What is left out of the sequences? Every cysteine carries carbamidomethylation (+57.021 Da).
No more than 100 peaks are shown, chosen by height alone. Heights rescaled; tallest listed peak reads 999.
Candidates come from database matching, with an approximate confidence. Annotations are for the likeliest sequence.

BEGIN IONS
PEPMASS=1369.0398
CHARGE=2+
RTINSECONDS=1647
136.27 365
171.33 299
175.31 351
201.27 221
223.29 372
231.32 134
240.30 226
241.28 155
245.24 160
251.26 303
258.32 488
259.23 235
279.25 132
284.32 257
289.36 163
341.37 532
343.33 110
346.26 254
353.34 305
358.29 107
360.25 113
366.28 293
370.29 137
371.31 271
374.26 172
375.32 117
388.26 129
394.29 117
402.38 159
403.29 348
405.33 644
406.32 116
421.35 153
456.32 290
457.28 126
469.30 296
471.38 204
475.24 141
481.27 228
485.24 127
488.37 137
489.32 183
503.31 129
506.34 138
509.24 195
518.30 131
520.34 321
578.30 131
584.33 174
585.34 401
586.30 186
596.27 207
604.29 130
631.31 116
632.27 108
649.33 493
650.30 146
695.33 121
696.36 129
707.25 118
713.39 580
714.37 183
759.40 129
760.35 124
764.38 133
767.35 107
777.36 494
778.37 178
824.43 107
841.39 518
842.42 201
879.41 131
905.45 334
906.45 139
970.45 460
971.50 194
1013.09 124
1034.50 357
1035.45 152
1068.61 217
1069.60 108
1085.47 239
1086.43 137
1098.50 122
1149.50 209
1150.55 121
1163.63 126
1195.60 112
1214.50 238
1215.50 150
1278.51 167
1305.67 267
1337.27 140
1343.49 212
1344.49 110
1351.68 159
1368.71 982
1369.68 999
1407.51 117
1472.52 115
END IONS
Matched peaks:
136.27 Imm-Y
171.33 b2
175.31 y1
284.32 b3
343.33 a4
353.34 b4-H2O
371.31 b4
469.30 y3
506.34 a5
584.33 y4
631.31 b6-H2O
649.33 b6
650.30 b6 iso1
695.33 y5-H2O
696.36 y5-NH3
713.39 y5
714.37 y5 iso1
764.38 b7
824.43 y6-NH3
841.39 y6
842.42 y6 iso1
879.41 b8
1098.50 y8
1195.60 y9-H2O
Best candidate: LGLSYDDDEEEEEDEKQEDM[+15.9949]M[+15.9949]R, probability 99%
Mods: oxidation on M20 and oxidation on M21
Formula: C108H165N27O52S2
Calculated mass: 2736.0538 Da
Bond coverage: 12 of 21
Organism: Escherichia coli
Measured neutral mass: 2736.065 Da
Order not fixed by the main ion series: L1-G2, Y5-D6, E9-D14, E15-K16

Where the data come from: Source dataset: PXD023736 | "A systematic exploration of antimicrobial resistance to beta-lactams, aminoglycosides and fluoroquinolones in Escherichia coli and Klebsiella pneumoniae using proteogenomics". Material from Escherichia coli was analysed. Sample conditions: material: cell pellet; medium: Mueller-Hinton II broth; time: overnight culture. The digesting enzyme was trypsin. The peptide ions were fragmented by HCD; the mass spectrometer was Orbitrap Fusion Lumos. Fragment m/z values are accurate only to about 0.5.